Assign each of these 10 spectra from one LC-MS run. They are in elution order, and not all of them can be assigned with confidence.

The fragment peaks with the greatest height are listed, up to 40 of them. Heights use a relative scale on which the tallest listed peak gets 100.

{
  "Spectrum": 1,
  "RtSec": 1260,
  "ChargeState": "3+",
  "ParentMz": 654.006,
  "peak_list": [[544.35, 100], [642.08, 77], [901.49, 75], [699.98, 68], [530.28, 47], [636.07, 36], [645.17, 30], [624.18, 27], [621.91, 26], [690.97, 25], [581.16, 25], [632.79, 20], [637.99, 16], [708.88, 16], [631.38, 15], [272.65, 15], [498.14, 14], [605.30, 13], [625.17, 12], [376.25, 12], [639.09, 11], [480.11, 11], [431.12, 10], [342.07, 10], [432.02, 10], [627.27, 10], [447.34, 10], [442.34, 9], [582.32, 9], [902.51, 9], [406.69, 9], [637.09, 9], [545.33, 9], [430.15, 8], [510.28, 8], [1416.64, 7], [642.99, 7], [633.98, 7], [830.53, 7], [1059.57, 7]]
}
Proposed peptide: [+229.1629]-VNN[+0.9840]GNTAPEDSSPAK[+229.1629]
Confidence in the match: 0.60
Next best: [+229.1629]-VNNGN[+0.9840]TAPEDSSPAK[+229.1629], probability 0.15; [+229.1629]-VN[+0.9840]NGNTAPEDSSPAK[+229.1629], probability 0.10
The peaks do not settle the modification site.
Protein: Poly [ADP-ribose] polymerase 2 (PARP2, Q9UGN5)
Assignments for the leading candidate: 272.65 = y3 2+, 376.25 = y1, 430.15 = y2-NH3, 442.34 = b7-H2O 2+, 447.34 = y2, 530.28 = y8 2+ or a3, 544.35 = y3, 545.33 = y3 iso1, 621.91 = b10 2+, 631.38 = y4, 699.98 = b12-H2O 2+, 708.88 = b12 2+, 830.53 = b6, 901.49 = b7, 902.51 = b7 iso1, 1059.57 = y8, 1416.64 = b12

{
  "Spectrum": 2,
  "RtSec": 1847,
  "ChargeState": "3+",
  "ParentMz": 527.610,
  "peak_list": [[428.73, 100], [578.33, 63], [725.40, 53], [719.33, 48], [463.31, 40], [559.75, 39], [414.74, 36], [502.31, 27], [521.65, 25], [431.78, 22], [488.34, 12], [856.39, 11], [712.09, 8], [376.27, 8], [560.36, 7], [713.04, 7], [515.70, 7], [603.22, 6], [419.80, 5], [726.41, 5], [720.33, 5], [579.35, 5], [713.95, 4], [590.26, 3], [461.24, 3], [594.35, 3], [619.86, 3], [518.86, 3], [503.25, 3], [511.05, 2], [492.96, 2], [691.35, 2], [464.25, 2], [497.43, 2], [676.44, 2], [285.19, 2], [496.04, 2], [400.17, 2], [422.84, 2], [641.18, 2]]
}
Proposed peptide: [+229.1629]-IC[+57.0215]SEHFDSK[+229.1629]
Confidence in the match: 0.99
Chemical formula: C63[13C]8H111N15[15N]2O21S
Bond coverage: 7 of 8
Protein: 26S proteasome non-ATPase regulatory subunit 2 (PSMD2, Q13200)
Assignments: 376.27 = y1, 428.73 = b5 2+, 431.78 = y5 2+, 463.31 = y2, 464.25 = y2 iso1, 502.31 = b6 2+, 521.65 = prec-H2O 3+, 559.75 = b7 2+, 560.36 = y3-H2O, 578.33 = y3, 579.35 = y3 iso1, 590.26 = b3, 619.86 = y8 2+, 719.33 = b4, 720.33 = b4 iso1, 725.40 = y4, 726.41 = y4 iso1, 856.39 = b5

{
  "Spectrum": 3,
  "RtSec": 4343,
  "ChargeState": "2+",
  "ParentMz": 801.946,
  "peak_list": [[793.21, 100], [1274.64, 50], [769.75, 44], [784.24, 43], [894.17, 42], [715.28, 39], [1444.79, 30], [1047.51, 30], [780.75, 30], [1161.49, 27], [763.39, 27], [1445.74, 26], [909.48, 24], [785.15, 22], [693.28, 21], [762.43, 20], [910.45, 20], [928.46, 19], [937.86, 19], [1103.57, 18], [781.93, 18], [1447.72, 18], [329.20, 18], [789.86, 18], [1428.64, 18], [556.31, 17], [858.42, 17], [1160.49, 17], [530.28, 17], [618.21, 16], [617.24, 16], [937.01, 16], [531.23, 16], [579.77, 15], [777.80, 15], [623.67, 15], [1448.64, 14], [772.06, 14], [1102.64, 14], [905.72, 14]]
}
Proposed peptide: [+229.1629]-VLNHFSIMQQR at M+1
Confidence in the match: 0.70
Next best: [+229.1629]-VLNHFSIMQQ[+0.9840]R, probability 0.20; [+229.1629]-VLNHFSIMQ[+0.9840]QR, probability 0.10
The extra dalton could be deamidation or an isotope peak.
Protein: General transcription factor IIF subunit 1 (GTF2F1, P35269)
Assignments for the leading candidate: 329.20 = b1, 556.31 = b3, 693.28 = b4, 762.43 = y6, 909.48 = y7, 1160.49 = y9

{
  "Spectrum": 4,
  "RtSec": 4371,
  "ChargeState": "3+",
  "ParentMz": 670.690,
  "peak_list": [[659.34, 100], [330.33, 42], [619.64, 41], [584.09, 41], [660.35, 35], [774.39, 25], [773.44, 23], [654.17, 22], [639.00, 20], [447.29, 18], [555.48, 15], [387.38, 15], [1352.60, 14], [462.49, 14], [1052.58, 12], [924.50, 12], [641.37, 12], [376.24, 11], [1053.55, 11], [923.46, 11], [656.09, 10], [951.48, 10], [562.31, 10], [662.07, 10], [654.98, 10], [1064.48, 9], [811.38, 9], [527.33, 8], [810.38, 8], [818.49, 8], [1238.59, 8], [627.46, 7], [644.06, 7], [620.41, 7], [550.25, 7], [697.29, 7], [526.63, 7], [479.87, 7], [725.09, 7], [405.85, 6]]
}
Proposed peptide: HEIAVM[+15.9949]LLEGGANPDAK[+229.1629]
Confidence in the match: 0.99
Chemical formula: C84[13C]4H145N22[15N]O28S
Bond coverage: 12 of 16
Protein: 26S proteasome non-ATPase regulatory subunit 10 (PSMD10, O75832)
Assignments: 330.33 = y4 2+, 376.24 = y1, 387.38 = y5 2+, 405.85 = b7 2+, 447.29 = y2, 462.49 = b8 2+, 479.87 = y8 2+, 526.63 = b9 2+, 550.25 = b5, 555.48 = b10 2+, 562.31 = y3, 584.09 = b11 2+, 619.64 = b12 2+, 641.37 = y4-H2O, 659.34 = y4, 660.35 = y4 iso1, 697.29 = b6, 725.09 = b14 2+, 773.44 = y5, 810.38 = b7, 923.46 = b8, 1052.58 = b9

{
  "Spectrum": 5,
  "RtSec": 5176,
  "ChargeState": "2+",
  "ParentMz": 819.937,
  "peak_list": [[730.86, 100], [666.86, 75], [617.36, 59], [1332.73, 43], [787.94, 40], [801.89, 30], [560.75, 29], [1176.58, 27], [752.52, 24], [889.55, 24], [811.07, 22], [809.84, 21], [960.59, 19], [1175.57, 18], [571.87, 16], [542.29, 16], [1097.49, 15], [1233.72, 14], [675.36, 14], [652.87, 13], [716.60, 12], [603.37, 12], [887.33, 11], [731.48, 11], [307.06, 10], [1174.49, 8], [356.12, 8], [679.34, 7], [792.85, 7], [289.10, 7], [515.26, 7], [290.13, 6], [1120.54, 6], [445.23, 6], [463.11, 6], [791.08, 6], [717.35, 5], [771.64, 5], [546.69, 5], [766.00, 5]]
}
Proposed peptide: [+229.1629]-LAQPLHAC[+57.0215]LVQC[+57.0215]
Confidence in the match: 0.99
Chemical formula: C68[13C]4H120N19[15N]O19S2
Bond coverage: 8 of 11
Protein: Separin (ESPL1, Q14674)
Assignments: 289.10 = y2-H2O, 307.06 = y2, 445.23 = b6 2+, 542.29 = b3, 560.75 = b8 2+, 617.36 = b9 2+, 666.86 = b10 2+, 679.34 = y5, 730.86 = b11 2+, 752.52 = b5, 811.07 = prec-H2O 2+, 887.33 = y7, 889.55 = b6, 960.59 = b7, 1097.49 = y9, 1120.54 = b8, 1233.72 = b9, 1332.73 = b10

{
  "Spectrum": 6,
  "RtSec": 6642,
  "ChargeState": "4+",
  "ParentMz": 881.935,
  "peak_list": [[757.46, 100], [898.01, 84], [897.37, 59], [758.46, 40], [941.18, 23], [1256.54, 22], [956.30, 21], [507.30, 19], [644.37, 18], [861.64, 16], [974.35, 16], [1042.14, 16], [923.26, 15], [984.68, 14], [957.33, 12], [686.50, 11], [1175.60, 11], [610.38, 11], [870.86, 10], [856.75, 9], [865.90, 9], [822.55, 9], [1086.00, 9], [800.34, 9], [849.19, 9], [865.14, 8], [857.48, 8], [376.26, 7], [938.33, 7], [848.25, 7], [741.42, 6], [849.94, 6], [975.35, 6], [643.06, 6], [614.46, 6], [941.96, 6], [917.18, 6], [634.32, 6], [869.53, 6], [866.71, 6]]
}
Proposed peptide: [+229.1629]-DSLVLPPTQSSSDSSPPEVSGPSSSQM[+15.9949]SMK[+229.1629] at M+1
Confidence in the match: 0.65
Next best: [+229.1629]-DSLVLPPTQSSSDSSPPEVSGPSSSQMSM[+15.9949]K[+229.1629] at M+1, probability 0.35
The peaks do not settle the modification site.
Assignments for the leading candidate: 376.26 = y1, 507.30 = y2, 614.46 = y9 2+, 643.06 = y10 2+, 644.37 = b4, 686.50 = y11 2+, 741.42 = y4, 757.46 = b5, 758.46 = b5 iso1, 800.34 = y13 2+, 822.55 = b14 2+, 849.19 = y14 2+, 865.90 = b15 2+, 869.53 = y5, 897.37 = y15 2+, 938.33 = y6-H2O, 941.18 = y16 2+, 956.30 = y6, 957.33 = y6 iso1, 984.68 = y17 2+, 1042.14 = y18 2+

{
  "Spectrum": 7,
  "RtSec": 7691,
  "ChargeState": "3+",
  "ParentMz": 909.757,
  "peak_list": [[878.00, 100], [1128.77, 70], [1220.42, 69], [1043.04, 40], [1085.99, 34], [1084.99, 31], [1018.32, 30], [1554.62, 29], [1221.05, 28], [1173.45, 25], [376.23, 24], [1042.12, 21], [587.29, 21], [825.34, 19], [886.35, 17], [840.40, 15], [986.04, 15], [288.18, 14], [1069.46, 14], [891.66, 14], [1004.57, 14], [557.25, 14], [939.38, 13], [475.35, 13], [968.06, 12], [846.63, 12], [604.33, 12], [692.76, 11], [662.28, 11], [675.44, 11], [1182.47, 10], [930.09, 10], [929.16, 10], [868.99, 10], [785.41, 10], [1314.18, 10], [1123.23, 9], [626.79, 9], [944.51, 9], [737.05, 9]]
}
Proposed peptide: [+229.1629]-DGMEYPFIGEGEPHVD[-18.0106]GEPGDLR
Confidence in the match: 0.30
Next best: [+229.1629]-DGMEYPFIGEGEPHVDGE[-18.0106]PGDLR, probability 0.05
The peaks do not settle the modification site.
Assignments for the leading candidate: 288.18 = y2, 557.25 = y5, 587.29 = y11 2+, 662.28 = b4, 825.34 = b5, 840.40 = y8, 886.35 = b14-H2O 2+ or b14-NH3 2+, 939.38 = y9, 944.51 = b15 2+, 1069.46 = b7, 1085.99 = b18 2+, 1173.45 = y11, 1182.47 = b8, 1220.42 = b21 2+, 1554.62 = b12

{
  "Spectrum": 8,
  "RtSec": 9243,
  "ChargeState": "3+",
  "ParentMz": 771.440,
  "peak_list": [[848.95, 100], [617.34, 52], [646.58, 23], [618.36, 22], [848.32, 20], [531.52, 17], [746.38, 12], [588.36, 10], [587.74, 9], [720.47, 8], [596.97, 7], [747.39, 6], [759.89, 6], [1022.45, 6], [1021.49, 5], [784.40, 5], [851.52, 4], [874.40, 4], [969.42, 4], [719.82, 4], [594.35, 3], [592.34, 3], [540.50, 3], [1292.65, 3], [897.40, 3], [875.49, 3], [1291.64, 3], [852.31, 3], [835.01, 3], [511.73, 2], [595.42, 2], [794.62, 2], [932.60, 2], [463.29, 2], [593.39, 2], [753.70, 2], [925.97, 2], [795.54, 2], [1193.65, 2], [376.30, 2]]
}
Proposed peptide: [+229.1629]-HIGNDIVTIVFQEPGSK[+229.1629]
Confidence in the match: 0.99
Chemical formula: C99[13C]8H172N24[15N]2O30
Bond coverage: 8 of 16
Protein: Signal-induced proliferation-associated protein 1 (SIPA1, Q96FS4)
Assignments: 376.30 = y1, 463.29 = y2, 531.52 = b8-H2O 2+, 540.50 = b8 2+, 587.74 = b9-H2O 2+, 596.97 = b9 2+, 617.34 = y4, 618.36 = y4 iso1, 646.58 = b10 2+, 719.82 = b11 2+, 746.38 = y5, 747.39 = y5 iso1, 848.95 = b13 2+, 874.40 = y6, 875.49 = y6 iso1, 1021.49 = y7, 1291.64 = b10

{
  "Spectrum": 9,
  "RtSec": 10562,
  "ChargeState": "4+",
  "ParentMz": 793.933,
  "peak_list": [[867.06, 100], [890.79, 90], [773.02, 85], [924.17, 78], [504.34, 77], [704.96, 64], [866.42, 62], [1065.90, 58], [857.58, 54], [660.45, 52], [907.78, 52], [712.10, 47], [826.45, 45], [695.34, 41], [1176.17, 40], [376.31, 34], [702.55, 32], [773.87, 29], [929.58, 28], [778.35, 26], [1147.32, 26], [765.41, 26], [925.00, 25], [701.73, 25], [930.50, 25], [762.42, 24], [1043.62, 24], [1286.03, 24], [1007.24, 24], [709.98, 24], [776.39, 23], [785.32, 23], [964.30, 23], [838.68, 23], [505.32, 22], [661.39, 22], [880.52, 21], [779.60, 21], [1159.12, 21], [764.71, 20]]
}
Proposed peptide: [+229.1629]-IDSIPHLN[+0.9840]NSTPLVDPSVYGYGVQK[+229.1629]
Confidence in the match: 0.40
Next best: [+229.1629]-IDSIPHLNN[+0.9840]STPLVDPSVYGYGVQK[+229.1629], probability 0.40
The peaks do not settle the modification site.
Protein: Far upstream element-binding protein 3 (FUBP3, Q96I24)
Assignments for the leading candidate: 376.31 = y1, 504.34 = y2, 505.32 = y2 iso1, 660.45 = y4, 712.10 = b11 2+, 866.42 = b14 2+, 880.52 = y6, 924.17 = b15 2+, 1007.24 = b17-H2O 2+, 1043.62 = y7, 1065.90 = b18 2+, 1147.32 = b19 2+, 1286.03 = b22 2+

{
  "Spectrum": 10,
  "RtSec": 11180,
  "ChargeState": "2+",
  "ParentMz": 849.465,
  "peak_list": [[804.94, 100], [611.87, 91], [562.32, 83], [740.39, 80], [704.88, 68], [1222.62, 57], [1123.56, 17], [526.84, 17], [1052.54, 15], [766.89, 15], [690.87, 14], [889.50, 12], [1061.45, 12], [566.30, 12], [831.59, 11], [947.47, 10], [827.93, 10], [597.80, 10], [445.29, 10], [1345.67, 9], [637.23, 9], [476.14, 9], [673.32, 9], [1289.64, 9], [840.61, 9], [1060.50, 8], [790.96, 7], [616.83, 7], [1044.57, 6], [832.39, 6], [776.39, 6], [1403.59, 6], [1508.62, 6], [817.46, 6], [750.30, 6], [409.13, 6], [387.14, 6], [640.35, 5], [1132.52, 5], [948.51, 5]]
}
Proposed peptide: [+229.1629]-GHAAPILYAVWAEA
Confidence in the match: 0.99
Chemical formula: C78[13C]4H121N18[15N]O20
Bond coverage: 9 of 13
Protein: Transketolase (TKT, P29401)
Assignments: 445.29 = b7 2+, 476.14 = y4, 526.84 = b8 2+, 562.32 = b9 2+, 566.30 = b4, 611.87 = b10 2+, 704.88 = b11 2+, 740.39 = b12 2+, 776.39 = b6, 804.94 = b13 2+, 840.61 = prec-H2O 2+, 889.50 = b7, 1052.54 = b8, 1123.56 = b9, 1132.52 = y10, 1222.62 = b10

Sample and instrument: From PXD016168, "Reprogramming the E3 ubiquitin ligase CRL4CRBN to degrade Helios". Source species: Homo sapiens. Recorded for this sample: run type: fraction series; strain: Jurkat; material: cells; health: T-cell acute lymphoblastic leukemia cell line; time: 4 hours; tmt channels: vehicle (DMSO) x3, ALV1 1 µM, ALV2 1 µM; fraction: 4. Peptides were produced with trypsin as the protease. The instrument in this experiment was Orbitrap Fusion Lumos; ions were fragmented by CID. MS2 resolution: low (0.5 m/z tolerance).